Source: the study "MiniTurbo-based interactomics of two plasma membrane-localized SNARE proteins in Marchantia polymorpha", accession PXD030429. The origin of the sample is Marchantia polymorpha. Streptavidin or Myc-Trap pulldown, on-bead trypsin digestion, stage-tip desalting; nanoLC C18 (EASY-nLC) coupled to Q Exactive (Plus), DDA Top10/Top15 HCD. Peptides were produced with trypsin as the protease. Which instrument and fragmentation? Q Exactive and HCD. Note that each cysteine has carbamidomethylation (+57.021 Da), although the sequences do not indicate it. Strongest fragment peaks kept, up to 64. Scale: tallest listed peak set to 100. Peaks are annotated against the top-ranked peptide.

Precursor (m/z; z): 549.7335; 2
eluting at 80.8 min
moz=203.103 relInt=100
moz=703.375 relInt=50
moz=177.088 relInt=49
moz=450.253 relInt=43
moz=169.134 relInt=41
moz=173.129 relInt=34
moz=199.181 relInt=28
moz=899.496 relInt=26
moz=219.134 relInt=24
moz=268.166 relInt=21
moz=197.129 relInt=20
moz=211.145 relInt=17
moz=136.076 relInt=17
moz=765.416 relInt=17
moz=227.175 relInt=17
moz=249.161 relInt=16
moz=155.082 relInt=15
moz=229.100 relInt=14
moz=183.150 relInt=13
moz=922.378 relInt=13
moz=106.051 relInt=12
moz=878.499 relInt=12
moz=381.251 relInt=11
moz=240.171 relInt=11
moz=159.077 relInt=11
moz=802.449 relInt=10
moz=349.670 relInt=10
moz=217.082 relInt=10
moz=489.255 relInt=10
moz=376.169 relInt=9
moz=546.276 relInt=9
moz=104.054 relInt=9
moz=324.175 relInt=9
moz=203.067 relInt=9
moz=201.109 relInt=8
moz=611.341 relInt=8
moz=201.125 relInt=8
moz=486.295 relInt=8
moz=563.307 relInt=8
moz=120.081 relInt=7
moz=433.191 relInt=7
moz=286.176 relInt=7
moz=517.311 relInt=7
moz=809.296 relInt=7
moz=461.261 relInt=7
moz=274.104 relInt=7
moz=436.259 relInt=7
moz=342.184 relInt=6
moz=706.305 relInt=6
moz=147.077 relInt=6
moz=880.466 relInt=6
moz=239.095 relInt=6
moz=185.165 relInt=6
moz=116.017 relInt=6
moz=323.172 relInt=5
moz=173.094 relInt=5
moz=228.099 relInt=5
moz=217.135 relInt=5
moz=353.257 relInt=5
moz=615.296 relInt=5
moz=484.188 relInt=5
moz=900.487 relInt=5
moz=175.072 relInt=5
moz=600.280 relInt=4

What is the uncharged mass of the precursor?
Applying (m/z − 1.00728) × 2 yields 1097.452 Da.

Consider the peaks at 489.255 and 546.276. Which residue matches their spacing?
Here the gap is 57.021, a match for glycine (G) with its residue mass of 57.021.

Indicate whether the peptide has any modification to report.
No.

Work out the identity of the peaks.
M immonium (104.05), F immonium (120.08), y2-H2O (159.08), y2 (177.09), a2 (183.15), b2 (211.15), y3-H2O (274.10), b3-H2O (324.18), b3 (342.18), a4 (461.26), b4 (489.26), b5 (546.28), b6 (706.31), b8 (922.38)

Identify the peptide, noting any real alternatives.
LPMFGCTDSA
Confidence: 99%

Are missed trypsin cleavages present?
Missed sites: 0.

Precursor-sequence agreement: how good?
Calc. m/z 549.7334, error +0.3 ppm.

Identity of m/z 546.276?
The peak at m/z 546.276 is the ion b5, which here means the first 5 residues (LPMFG), charge 1+.

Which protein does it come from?
Ribulose bisphosphate carboxylase small subunit domain-containing protein (AXG93_136s1100, A0A176W6U3), residues 266 to 275; number of other genes with the same peptide: 2.